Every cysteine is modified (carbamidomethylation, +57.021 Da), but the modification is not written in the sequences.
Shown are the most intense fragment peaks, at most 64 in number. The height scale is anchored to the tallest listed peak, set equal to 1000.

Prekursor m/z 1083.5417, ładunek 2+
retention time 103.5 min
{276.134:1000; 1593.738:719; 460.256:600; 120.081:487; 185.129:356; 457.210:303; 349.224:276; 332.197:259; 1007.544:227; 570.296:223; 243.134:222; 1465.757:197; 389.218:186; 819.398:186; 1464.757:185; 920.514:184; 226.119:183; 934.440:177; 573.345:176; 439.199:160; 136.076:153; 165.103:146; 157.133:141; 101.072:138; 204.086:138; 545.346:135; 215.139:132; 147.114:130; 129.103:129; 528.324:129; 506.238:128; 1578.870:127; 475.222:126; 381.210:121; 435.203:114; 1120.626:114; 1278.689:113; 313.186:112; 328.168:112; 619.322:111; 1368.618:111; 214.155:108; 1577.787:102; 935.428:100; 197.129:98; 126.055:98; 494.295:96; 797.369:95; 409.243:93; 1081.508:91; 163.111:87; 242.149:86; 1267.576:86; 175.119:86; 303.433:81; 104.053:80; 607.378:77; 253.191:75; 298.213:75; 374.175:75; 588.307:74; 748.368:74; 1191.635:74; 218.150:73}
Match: ALFQIPQTWFDAELACQK
Est. probability: 0.99
Close rivals: nothing close
Calculated monoisotopic mass: 2165.0616 Da
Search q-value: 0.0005
Species: Mus musculus
Neutral mass: 2165.069 Da
Cleavage: one end was not made by the enzyme
Assigned peaks:
ion	m/z
y13	1593.74
b4	460.26
imm F	120.08
b2	185.13
b3	332.20
LFQ internal	389.22
y7	819.40
y8	934.44
b5	573.35
a2	157.13
imm Q	101.07
a5	545.35
y1	147.11
y1-18	129.10
y4	506.24
y3	435.20
y5	619.32
y11	1368.62
y13(2+)	797.37
y9	1081.51
y10	1267.58
y6	748.37

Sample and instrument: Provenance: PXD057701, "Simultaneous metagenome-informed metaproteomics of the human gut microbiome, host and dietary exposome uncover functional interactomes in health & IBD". Species listed for the study: Homo sapiens and Mus musculus. Proteins were subjected to digestion with trypsin. The method of fragmentation was HCD.